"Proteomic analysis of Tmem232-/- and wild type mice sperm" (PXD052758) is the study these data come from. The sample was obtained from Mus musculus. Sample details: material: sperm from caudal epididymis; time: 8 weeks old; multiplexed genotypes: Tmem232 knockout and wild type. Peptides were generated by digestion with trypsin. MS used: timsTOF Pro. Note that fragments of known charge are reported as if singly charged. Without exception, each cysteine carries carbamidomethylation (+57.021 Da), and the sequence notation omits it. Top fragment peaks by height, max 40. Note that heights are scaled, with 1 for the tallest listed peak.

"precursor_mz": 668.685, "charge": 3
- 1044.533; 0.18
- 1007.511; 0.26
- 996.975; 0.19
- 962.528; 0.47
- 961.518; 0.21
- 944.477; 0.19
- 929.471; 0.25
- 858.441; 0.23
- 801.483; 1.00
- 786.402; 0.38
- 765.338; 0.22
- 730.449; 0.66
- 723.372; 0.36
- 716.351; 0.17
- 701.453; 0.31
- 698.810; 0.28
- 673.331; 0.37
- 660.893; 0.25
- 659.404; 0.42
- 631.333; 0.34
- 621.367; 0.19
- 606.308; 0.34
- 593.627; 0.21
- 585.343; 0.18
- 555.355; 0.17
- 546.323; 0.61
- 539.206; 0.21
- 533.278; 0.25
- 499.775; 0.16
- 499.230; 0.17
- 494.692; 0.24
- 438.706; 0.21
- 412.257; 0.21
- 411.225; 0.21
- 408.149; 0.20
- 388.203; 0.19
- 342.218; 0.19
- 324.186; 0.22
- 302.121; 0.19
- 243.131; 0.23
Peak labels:
546.32,y5
659.40,y6
673.33,b13^2+
730.45,y7
786.40,b7
801.48,y8
929.47,b18^2+
944.48,b9
961.52,y9
Possible peptides:
1. SDNKEVLASVCAAITNIAK - 0.90
Modifications: only the fixed ones
Formula: C84H146N24O30S
Monoisotopic mass: 2003.0357 Da
Explained intensity: 36%
Bond coverage: 8 of 18
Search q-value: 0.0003
Source protein: Outer dynein arm-docking complex subunit 2 (Odad2, B2RY50)
Residues: 885-903